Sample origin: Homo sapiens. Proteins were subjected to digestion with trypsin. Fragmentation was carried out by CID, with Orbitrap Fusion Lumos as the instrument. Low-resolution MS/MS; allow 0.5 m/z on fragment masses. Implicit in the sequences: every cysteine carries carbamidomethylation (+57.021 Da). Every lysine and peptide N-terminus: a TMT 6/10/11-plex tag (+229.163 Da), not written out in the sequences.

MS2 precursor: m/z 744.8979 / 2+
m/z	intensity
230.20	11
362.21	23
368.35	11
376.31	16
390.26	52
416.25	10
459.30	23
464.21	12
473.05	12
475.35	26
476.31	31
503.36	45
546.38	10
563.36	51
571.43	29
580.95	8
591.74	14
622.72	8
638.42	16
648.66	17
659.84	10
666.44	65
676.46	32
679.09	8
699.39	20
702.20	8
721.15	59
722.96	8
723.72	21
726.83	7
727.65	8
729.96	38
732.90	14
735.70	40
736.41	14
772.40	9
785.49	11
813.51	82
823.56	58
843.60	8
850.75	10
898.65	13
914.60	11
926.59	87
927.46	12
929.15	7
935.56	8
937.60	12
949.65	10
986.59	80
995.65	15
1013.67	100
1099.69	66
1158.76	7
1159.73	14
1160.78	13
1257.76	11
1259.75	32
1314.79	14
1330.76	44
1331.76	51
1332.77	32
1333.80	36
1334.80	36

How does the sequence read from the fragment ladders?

The precursor, m/z 744.8979 with charge state 2+, has neutral mass 1487.781 Da.

y ladder, read from the C-terminal end, beginning with water plus a proton (19.018):
y? 476.31: +457.29 = a stretch of undetermined residues
y? 563.36: +87.05 = S
y? 676.46: +113.10 = L/I
y? 823.56: +147.10 = F
y? 986.59: +163.03 = Y
y? 1099.69: +113.10 = L/I
MH+ exceeds the last y ion by 389.10, corresponding to C(+57.02) with the terminal +229.16

b-ion series, N-terminus onward, starting at 1.007 (a proton):
b1 390.26: +389.25 = C(+57.02) with the terminal +229.16
b2 503.36: +113.10 = L/I
b3 666.44: +163.08 = Y
b4 813.51: +147.07 = F
b5 926.59: +113.08 = L/I
b6 1013.67: +87.08 = S
b8 1257.76: +244.09 = a gap (could be D + E, or F + P, or L/I + M, or M(+15.99) + P, in either order)
b9 1314.79: +57.03 = G
Mass difference, last b ion to MH+ minus H2O: 155.99 = R

Putting the steps together: CLYFLS(244.09 Da)GR. This is not a full sequence. Each L may be isoleucine.

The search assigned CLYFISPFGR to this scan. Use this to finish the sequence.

PF weighs 244.121, for the gap of 244.09.
Total: 1487.780 Da calculated, 1487.781 Da from the precursor.

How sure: confident, 99%
Annotation:
476.31,y4
563.36,y5
676.46,y6
823.56,y7
986.59,y8
1099.69,y9
390.26,b1
503.36,b2
666.44,b3
813.51,b4
926.59,b5
1013.67,b6
1257.76,b8
1314.79,b9
459.30,y4-NH3
546.38,y5-NH3
995.65,b6-H2O
475.35,a2
638.42,a3
785.49,a4
362.21,a1 or y3-NH3
735.70,prec-H2O++
927.46,b5 M+1